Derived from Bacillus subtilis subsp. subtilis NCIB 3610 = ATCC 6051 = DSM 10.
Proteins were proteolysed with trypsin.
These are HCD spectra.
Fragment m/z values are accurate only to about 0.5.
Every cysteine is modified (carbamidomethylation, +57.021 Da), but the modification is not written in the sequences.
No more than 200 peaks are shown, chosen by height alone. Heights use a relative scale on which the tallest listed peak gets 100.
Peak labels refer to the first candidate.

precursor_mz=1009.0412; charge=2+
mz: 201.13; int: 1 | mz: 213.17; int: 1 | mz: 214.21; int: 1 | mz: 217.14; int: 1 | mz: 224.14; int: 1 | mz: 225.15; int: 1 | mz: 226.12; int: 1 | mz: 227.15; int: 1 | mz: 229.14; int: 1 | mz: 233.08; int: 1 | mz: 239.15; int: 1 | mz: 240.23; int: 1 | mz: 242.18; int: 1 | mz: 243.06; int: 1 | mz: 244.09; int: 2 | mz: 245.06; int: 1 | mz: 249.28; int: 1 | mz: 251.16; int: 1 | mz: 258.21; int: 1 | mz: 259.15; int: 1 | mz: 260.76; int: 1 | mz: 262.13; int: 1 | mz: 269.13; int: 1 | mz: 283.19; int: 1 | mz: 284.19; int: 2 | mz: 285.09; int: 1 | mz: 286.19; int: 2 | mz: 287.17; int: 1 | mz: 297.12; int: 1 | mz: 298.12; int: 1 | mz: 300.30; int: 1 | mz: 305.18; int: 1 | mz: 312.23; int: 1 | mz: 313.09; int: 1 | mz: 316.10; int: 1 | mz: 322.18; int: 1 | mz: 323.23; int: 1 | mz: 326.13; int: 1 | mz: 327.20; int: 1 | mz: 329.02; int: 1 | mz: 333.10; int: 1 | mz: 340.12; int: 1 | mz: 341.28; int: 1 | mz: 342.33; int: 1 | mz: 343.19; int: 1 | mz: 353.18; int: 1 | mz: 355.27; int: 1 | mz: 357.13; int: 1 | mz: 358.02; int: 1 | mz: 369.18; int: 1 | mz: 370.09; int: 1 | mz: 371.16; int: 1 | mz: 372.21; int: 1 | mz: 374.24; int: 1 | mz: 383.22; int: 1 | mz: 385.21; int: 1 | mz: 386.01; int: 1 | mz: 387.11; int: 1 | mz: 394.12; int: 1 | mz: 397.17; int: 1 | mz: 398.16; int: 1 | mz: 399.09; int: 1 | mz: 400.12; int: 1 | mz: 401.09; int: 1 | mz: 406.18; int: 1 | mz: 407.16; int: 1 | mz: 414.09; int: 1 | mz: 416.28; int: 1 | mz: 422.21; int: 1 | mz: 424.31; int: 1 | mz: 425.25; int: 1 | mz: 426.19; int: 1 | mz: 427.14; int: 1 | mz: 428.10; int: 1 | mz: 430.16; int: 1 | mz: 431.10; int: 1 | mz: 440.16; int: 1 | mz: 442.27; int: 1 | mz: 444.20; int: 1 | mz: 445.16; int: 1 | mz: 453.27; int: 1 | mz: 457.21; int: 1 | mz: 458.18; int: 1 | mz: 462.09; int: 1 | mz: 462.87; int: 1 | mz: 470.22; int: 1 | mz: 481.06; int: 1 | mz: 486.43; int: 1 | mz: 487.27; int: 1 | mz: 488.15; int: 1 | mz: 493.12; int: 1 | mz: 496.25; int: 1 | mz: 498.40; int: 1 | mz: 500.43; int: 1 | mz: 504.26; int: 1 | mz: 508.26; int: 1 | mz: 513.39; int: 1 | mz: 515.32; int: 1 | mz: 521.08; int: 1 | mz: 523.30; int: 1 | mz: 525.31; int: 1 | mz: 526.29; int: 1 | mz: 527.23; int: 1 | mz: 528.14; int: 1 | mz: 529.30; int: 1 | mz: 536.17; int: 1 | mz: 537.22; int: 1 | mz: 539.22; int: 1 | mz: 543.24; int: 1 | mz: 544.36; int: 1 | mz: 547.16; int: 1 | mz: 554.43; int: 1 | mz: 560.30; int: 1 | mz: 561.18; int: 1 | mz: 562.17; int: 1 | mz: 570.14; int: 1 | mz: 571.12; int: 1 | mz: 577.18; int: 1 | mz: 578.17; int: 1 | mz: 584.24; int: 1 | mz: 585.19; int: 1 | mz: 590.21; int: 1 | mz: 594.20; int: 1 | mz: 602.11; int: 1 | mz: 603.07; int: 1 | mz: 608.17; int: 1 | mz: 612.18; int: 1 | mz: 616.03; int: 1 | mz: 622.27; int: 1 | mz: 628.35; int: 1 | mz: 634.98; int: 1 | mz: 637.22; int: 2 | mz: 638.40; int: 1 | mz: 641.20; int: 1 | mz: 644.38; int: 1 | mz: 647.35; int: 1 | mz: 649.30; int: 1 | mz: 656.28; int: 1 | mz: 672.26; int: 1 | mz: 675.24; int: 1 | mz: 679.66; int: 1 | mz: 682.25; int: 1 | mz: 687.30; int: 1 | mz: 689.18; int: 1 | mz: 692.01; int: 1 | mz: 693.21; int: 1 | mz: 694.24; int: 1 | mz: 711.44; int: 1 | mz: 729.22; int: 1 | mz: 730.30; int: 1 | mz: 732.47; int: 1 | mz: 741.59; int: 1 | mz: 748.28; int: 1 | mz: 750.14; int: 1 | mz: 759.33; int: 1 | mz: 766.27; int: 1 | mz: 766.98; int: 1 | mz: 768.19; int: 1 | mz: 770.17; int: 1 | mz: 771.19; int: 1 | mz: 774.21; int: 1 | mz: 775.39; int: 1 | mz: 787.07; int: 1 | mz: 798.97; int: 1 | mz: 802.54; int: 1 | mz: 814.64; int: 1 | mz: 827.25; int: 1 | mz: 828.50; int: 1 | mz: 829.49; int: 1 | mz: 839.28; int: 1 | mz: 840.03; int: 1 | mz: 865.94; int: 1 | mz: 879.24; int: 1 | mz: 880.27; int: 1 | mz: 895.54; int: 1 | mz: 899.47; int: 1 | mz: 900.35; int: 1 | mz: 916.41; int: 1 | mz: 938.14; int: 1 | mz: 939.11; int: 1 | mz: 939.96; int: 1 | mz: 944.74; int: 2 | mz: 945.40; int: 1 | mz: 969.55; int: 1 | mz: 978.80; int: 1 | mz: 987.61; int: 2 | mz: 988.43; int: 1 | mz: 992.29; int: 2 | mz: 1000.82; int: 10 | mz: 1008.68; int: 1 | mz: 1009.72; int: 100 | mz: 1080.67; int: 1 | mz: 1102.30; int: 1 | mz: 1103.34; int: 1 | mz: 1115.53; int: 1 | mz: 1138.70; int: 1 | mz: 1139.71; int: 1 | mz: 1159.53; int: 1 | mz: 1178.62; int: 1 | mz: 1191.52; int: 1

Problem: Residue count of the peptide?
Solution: Residue count: 18.

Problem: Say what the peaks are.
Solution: 536.17 -> y(4), 637.22 -> y(5), 766.27 -> y(6), 992.29 -> y(8), 944.74 -> y(17)++, 286.19 -> b(2), 357.13 -> b(3), 470.22 -> b(4), 584.24 -> b(5), 641.20 -> b(6), 770.17 -> b(7), 827.25 -> b(8), 269.13 -> b(2)-NH3, 340.12 -> b(3)-NH3, 258.21 -> a(2), 1000.82 -> precursor-NH3++, 638.40 -> y(5) isotope, 771.19 -> b(7) isotope

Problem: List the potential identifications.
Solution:
#1 ERAINGEGPTLIETLTFR (99%)

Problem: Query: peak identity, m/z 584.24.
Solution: The identity of the m/z 584.24 peak is b(5): the first 5 residues (ERAIN), charge 1+.

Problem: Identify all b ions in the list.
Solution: b2, b3, b4, b5, b6, b7 and b8.

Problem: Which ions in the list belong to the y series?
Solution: y4, y5, y6, y8 and y17.

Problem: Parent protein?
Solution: Pyruvate dehydrogenase E1 component subunit alpha (pdhA, P21881), residues 253 to 270.